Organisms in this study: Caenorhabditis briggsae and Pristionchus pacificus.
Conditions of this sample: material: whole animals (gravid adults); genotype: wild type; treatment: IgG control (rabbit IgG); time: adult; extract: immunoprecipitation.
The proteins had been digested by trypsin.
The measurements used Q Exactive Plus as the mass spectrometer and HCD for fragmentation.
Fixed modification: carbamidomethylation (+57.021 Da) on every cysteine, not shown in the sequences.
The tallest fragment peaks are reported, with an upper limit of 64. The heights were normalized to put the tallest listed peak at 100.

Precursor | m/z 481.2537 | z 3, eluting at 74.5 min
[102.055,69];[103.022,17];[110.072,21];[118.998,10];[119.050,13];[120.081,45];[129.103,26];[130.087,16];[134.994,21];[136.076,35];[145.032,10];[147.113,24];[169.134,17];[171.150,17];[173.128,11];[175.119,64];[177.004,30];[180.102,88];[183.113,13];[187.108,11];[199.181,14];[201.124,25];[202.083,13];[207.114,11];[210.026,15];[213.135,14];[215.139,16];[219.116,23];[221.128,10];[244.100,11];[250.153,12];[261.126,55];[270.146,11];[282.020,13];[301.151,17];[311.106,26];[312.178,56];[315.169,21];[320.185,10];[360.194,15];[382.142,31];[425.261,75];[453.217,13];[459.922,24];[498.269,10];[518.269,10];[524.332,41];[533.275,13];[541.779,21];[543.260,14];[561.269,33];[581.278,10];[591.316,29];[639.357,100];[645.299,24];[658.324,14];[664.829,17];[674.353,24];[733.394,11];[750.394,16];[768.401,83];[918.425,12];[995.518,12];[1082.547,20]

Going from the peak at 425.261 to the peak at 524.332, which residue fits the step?
The separation is 99.071, consistent with valine (V) at residue mass 99.068.

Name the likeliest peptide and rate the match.
IM(+15.99)VSNIEDVIHR, near certain

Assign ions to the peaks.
{"y1": 175.119, "y2": 312.178, "y3": 425.261, "y3++": 213.135, "y4": 524.332, "y5": 639.357, "y5++": 320.185, "y6": 768.401, "y8": 995.518, "y8++": 498.269, "y9": 1082.547, "y9++": 541.779, "y10++": 591.316, "y11++": 664.829, "b2": 261.126, "b3": 360.194, "b5": 561.269, "b6": 674.353, "b8": 918.425, "y6-H2O": 750.394, "y9-NH3++": 533.275, "b5-H2O": 543.260, "precursor-CH4SO+++": 459.922, "int VS": 187.108, "int SN": 202.083, "int VSN": 301.151, "Imm-E": 102.055, "Imm-H": 110.072}

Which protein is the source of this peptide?
Glutathione reductase (WBGene00113337, A0A2A6BEZ1, Pristionchus pacificus), residues 376 to 387.

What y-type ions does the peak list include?
y1, y2, y3, y4, y5, y6, y8, y9, y10 and y11.

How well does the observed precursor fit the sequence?
Calculated m/z: 481.2538; error: -0.2 ppm.

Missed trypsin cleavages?
Missed sites: 0.